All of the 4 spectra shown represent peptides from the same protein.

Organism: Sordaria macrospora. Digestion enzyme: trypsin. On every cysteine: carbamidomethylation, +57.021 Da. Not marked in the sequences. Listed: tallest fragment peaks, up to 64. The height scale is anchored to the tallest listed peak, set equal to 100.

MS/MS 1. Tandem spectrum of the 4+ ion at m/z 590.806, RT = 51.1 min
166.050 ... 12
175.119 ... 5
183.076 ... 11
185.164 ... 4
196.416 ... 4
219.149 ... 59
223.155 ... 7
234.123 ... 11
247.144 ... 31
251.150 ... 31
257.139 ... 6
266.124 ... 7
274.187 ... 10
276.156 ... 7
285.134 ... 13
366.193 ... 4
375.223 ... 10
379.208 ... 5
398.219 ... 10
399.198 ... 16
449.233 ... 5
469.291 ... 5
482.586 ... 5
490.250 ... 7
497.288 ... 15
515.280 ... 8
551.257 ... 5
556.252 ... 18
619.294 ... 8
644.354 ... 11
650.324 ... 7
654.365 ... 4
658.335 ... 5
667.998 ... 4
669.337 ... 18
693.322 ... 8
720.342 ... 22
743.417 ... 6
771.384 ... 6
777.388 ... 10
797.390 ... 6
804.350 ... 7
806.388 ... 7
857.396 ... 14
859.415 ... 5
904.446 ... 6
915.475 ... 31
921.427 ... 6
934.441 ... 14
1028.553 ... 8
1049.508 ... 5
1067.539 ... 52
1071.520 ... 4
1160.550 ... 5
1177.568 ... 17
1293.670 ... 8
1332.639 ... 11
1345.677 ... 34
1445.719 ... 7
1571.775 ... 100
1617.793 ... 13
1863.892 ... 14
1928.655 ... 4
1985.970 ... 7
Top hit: FVIHFVGDIHQPLHTEDVEK
Confidence: 0.99
Labelled peaks: [(219.149, "a2"), (223.155, "internal IH-CO"), (247.144, "b2"), (251.150, "internal IH"), (257.139, "internal HF-CO"), (266.124, "internal HQ"), (276.156, "y2"), (285.134, "internal HF"), (375.223, "y3"), (379.208, "internal IHQ"), (398.219, "internal IHF"), (399.198, "y10^3+"), (449.233, "b8-H2O^2+"), (469.291, "a4"), (482.586, "y12^3+"), (490.250, "y4"), (497.288, "b4"), (619.294, "y5"), (644.354, "b5"), (693.322, "internal PLHTED"), (720.342, "y6"), (743.417, "b6"), (857.396, "y7"), (915.475, "b8"), (1028.553, "b9"), (1049.508, "y9-H2O"), (1067.539, "y9"), (1177.568, "y10-H2O"), (1293.670, "b11"), (1332.639, "y11"), (1445.719, "y12"), (1617.793, "y14"), (1863.892, "y16"), (1985.970, "b17")]

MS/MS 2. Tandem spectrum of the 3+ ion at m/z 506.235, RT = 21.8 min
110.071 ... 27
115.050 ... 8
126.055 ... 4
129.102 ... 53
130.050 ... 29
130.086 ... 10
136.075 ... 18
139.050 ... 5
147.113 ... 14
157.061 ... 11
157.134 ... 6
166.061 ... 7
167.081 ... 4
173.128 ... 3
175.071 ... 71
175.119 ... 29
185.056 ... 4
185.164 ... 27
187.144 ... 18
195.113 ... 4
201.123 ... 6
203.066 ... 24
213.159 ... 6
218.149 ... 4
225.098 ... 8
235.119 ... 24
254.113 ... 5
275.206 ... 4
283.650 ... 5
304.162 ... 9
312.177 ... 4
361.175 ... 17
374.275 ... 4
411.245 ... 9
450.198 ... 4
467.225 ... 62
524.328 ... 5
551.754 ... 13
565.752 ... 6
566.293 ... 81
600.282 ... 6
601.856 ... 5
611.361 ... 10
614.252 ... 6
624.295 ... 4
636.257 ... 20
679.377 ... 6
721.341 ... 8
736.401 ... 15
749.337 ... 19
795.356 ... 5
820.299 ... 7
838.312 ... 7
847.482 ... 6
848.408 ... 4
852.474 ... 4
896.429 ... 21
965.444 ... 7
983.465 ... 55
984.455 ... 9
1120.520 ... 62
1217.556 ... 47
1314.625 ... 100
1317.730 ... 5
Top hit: DSPPHSCGIVYER
Confidence: 0.99
Labelled peaks: [(110.071, "Imm-H"), (136.075, "Imm-Y"), (175.071, "a2"), (175.119, "y1"), (185.056, "b2-H2O"), (185.164, "internal IV-CO"), (195.113, "internal PP"), (203.066, "b2"), (213.159, "internal IV"), (225.098, "internal HS"), (235.119, "internal PH"), (283.650, "y4^2+"), (304.162, "y2"), (450.198, "y3-NH3"), (467.225, "y3"), (551.754, "y9-H2O^2+"), (566.293, "y4"), (600.282, "y10-H2O^2+"), (636.257, "internal PPHSCG"), (679.377, "y5"), (736.401, "y6"), (820.299, "b8-H2O"), (838.312, "b8"), (896.429, "y7"), (965.444, "y8-H2O"), (983.465, "y8"), (1120.520, "y9"), (1314.625, "y11")]
Further peaks fit a co-eluting peptide: QEYDESGPSIVHR [z=3] - y2 312.177, y3 411.245, y4 524.328, y5 611.361, y8 852.474

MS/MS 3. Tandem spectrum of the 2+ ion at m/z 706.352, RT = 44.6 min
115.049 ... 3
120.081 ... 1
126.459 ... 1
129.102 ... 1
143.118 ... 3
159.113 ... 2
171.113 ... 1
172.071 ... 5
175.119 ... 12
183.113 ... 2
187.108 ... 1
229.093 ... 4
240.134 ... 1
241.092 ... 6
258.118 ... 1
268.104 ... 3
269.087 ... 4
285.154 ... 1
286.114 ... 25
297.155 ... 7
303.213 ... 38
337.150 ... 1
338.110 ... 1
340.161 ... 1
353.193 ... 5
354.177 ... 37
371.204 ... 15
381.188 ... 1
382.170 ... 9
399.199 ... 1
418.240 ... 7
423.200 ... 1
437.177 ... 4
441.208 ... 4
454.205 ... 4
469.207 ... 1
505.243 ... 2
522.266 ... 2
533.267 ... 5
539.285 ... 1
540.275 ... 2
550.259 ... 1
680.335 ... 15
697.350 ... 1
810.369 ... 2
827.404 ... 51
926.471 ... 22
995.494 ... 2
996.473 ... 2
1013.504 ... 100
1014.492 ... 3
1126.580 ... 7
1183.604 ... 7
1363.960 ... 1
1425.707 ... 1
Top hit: GGNGISVFFDDKR
Confidence: 0.99
Labelled peaks: [(115.049, "b2"), (120.081, "Imm-F"), (143.118, "internal GI-CO"), (159.113, "internal SV-CO"), (171.113, "internal GI"), (172.071, "internal GN"), (175.119, "y1"), (187.108, "internal SV"), (229.093, "b3"), (258.118, "a4"), (268.104, "b4-H2O"), (269.087, "b4-NH3"), (285.154, "internal NGI"), (286.114, "b4"), (303.213, "y2"), (371.204, "a5"), (381.188, "b5-H2O"), (382.170, "b5-NH3"), (399.199, "b5"), (418.240, "y3"), (469.207, "b6-NH3"), (533.267, "y4"), (680.335, "y5"), (697.350, "parent-H2O^2+"), (827.404, "y6"), (926.471, "y7"), (995.494, "y8-H2O"), (996.473, "y8-NH3"), (1013.504, "y8"), (1126.580, "y9"), (1183.604, "y10")]

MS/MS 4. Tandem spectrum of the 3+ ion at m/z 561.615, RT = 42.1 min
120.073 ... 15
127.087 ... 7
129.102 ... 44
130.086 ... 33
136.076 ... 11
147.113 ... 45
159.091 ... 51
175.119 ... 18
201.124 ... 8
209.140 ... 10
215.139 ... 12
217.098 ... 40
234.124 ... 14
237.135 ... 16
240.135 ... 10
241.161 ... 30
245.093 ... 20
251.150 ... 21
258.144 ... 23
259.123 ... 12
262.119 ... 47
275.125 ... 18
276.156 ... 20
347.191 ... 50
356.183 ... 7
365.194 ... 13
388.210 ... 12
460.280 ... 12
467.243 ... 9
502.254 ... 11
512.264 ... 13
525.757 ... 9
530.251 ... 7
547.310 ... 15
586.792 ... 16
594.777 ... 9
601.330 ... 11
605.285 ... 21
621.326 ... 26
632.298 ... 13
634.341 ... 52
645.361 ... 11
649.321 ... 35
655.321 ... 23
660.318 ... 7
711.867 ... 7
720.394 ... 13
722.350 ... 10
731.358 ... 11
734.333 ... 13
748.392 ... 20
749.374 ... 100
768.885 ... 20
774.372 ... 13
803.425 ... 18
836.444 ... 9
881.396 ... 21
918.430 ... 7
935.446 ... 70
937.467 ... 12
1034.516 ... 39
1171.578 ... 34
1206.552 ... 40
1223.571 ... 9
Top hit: FNLHHVWDSSIAEK
Confidence: 0.99
Labelled peaks: [(129.102, "y1-H2O"), (130.086, "y1-NH3"), (147.113, "y1"), (159.091, "Imm-W"), (201.124, "internal SI"), (209.140, "internal HV-CO"), (234.124, "a2"), (237.135, "internal HV"), (245.093, "b2-NH3"), (251.150, "internal LH"), (258.144, "y2-H2O"), (262.119, "b2"), (275.125, "internal HH"), (276.156, "y2"), (347.191, "y3"), (365.194, "internal NLH"), (388.210, "internal LHH"), (460.280, "y4"), (502.254, "internal NLHH"), (512.264, "b4"), (547.310, "y5"), (621.326, "a5"), (632.298, "b5-NH3"), (634.341, "y6"), (649.321, "b5"), (660.318, "b11-NH3^2+"), (720.394, "a6"), (731.358, "b6-NH3"), (748.392, "b6"), (749.374, "y7"), (918.430, "y8-NH3"), (935.446, "y8"), (1034.516, "y9"), (1171.578, "y10"), (1206.552, "b10-NH3"), (1223.571, "b10")]

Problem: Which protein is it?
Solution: Nuclease S1 (SMACR_01596, A0A8S8ZWP7).

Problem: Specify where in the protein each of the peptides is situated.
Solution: DSPPHSCGIVYER (86-98), FVIHFVGDIHQPLHTEDVEK (133-152), GGNGISVFFDDKR (153-165), FNLHHVWDSSIAEK (166-179).

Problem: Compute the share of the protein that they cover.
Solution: The covered part amounts to 60 of 336 residues (18%).